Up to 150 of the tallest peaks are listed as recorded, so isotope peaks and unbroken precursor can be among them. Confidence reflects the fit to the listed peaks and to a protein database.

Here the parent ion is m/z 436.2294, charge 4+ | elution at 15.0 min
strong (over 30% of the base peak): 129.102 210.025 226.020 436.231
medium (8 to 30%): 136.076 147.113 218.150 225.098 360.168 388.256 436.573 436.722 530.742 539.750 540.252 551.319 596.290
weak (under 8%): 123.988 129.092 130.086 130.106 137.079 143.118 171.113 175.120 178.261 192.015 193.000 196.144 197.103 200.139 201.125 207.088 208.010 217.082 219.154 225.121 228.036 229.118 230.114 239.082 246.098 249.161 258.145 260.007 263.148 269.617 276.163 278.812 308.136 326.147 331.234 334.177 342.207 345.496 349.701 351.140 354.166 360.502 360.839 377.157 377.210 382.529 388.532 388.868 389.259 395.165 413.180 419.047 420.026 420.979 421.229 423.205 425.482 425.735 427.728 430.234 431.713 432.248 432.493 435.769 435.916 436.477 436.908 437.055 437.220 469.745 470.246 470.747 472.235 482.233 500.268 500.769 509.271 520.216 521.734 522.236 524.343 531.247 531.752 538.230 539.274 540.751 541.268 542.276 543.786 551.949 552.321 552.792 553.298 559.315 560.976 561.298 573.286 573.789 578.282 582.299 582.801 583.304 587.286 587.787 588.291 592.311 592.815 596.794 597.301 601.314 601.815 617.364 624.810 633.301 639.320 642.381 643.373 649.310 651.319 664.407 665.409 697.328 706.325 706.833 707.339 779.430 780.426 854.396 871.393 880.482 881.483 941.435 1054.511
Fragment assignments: y1 +K (147.113), y2 +A (218.150), y3 +L (331.234), y4 +G (388.256), y5 +Y (551.319), y5++ (276.163), y6 +I (664.407), y7 +D (779.430), y8 +T (880.482), y9++ +H (509.271), y10++ +S (552.792), y11++ +P (601.314), b2 +HS (225.098), b3 +T (326.147), b4 +S (413.180), b5 +K (541.268), b8++ +PSH (431.713), b9++ +T (482.233), b10++ +D (539.750), b10+++ (360.168), b11++ +I (596.290), y1-H2O (129.102), y1-NH3 (130.086), y2-H2O (200.139), y2-NH3 (201.125), y9-H2O++ (500.268), y10-H2O++ (543.786), y11-H2O++ (592.311), b2-H2O (207.088), b3-H2O (308.136), b4-H2O (395.165), b10-H2O++ (530.742), b11-H2O++ (587.286), b13-H2O++ (697.328), a2 (197.103), internal GL-CO (143.118), internal GL (171.113), internal TD (217.082), internal DI (229.118), internal IYG (334.177), internal PSHTD (538.230), imm Y (136.076), y1-H2O 13C (130.106), imm Y 13C (137.079), y2 13C (219.154), b10+++ 13C (360.502), b10+++ 13C2 (360.839), y4 13C (389.259), y9-H2O++ 13C (500.769), b10-H2O++ 13C (531.247), b10-H2O++ 13C2 (531.752), b10++ 13C (540.252), b10++ 13C2 (540.751), b5 13C (542.276), y5 13C (552.321), y10++ 13C (553.298), b11-H2O++ 13C (587.787), b11-H2O++ 13C2 (588.291), y11-H2O++ 13C (592.815), b11++ 13C (596.794), b11++ 13C2 (597.301), y11++ 13C (601.815), y6 13C (665.409), y8 13C (881.483)
Best candidate: HSTSKPSHTDIYGLAK [90%]
Modifications: none
Elemental formula: C76H120N22O25
Monoisotopic mass: 1740.8795 Da
Explained intensity: 46%
Backbone bonds with an ion: 14 of 15
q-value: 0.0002
Taxon: Mus musculus
Neutral mass: 1740.888 Da

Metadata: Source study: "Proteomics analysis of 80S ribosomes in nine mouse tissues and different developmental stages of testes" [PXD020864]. Species sampled: Mus musculus. Recorded for this sample: material: testis; time: 4 weeks postnatal; extract: 80S ribosome (monosome) proteins. Enzymatic digestion was performed using trypsin. Measured on Orbitrap Fusion Lumos (HCD).